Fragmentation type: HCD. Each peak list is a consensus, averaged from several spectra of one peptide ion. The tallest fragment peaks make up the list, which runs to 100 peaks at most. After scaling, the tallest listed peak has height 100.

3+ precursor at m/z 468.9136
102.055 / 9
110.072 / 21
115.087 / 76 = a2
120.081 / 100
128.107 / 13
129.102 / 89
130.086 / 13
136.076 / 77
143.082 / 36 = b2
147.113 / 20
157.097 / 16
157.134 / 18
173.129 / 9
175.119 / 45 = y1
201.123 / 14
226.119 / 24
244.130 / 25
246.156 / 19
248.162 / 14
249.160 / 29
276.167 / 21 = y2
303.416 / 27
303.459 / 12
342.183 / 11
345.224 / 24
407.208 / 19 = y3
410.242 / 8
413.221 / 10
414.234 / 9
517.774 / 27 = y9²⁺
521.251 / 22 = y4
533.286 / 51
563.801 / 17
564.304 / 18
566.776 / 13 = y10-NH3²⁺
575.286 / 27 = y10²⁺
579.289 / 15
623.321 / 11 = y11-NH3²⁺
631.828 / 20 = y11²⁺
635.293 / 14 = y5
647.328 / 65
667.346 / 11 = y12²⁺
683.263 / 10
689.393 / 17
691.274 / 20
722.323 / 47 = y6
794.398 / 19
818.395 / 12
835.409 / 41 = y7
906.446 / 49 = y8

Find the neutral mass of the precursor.
1403.719 Da, calculated as (m/z − 1.00728) × 3.

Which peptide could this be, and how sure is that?
AAIDKALSNNMTR [confident]